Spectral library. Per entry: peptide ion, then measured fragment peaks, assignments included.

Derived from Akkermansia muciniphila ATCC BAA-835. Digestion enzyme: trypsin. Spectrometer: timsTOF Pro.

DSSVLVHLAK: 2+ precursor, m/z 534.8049
251.153	28	?
254.078	27	?
272.088	68	b(3)-H2O+
279.143	29	?
304.175	22	?
307.235	20	?
331.233	29	y(3)+
340.187	23	?
343.162	24	?
350.208	62	?
350.218	88	internal LVH
371.156	56	b(4)-H2O+
378.215	30	?
390.261	26	y(7)++
468.292	61	y(4)+
474.259	30	?
483.212	18	?
502.250	26	b(5)+
515.235	19	?
527.288	19	?
527.804	22	?
550.359	23	?
552.347	25	?
560.314	22	?
562.371	35	?
565.361	20	?
567.360	241	y(5)+
573.326	21	?
583.355	30	?
649.399	33	?
680.444	467	y(6)+
696.437	29	?
720.433	20	?
779.514	122	y(7)+
785.486	24	?
825.483	24	?
827.416	19	?
866.543	109	y(8)+
1050.589	67	?
1070.631	999	?
ID confidence: 0.99

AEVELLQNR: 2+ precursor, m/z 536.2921
215.144	38	?
229.119	39	internal EV
248.632	35	?
288.209	34	?
300.155	44	b(3)+
309.157	35	?
324.124	37	?
340.150	30	?
384.693	37	?
399.209	32	y(3)-H2O+
401.195	58	?
417.219	394	y(3)+
418.244	30	?
429.196	130	b(4)+
436.258	31	y(7)++
459.535	39	?
462.718	35	?
471.240	30	internal EVEL
479.285	43	?
501.776	34	?
507.273	36	?
514.284	33	a(5)+
516.295	30	?
519.280	32	?
530.301	539	y(4)+
531.335	30	?
532.310	39	?
542.269	31	?
542.284	49	b(5)+
619.301	30	?
643.385	903	y(5)+
669.376	29	?
737.397	35	?
754.421	31	y(6)-H2O+
756.413	30	?
772.428	999	y(6)+
772.472	36	?
871.491	328	y(7)+
1000.543	29	y(8)+
1072.539	273	?
ID confidence: 0.99

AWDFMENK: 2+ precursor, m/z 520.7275
230.128	105	a(2)+
258.127	89	b(2)+
261.155	135	y(2)+
267.152	39	?
275.110	37	?
278.115	41	?
329.191	37	?
359.198	39	?
372.189	125	y(3)-H2O+
373.154	88	b(3)+
373.181	65	?
374.151	39	?
385.130	35	?
387.188	77	?
390.199	54	y(3)+
401.287	62	?
408.163	34	?
417.243	32	?
425.673	44	?
428.261	124	?
468.703	38	?
473.537	44	?
485.207	107	y(7)++
500.275	65	?
514.369	43	?
540.745	34	?
541.328	39	?
541.343	186	?
598.984	70	?
620.304	40	?
654.416	78	?
654.432	70	?
668.304	261	y(5)+
686.221	35	?
693.396	35	?
730.352	35	?
735.328	35	?
766.304	46	y(6)-NH3+
783.331	999	y(6)+
952.387	143	y(7)-NH3+
ID confidence: 0.99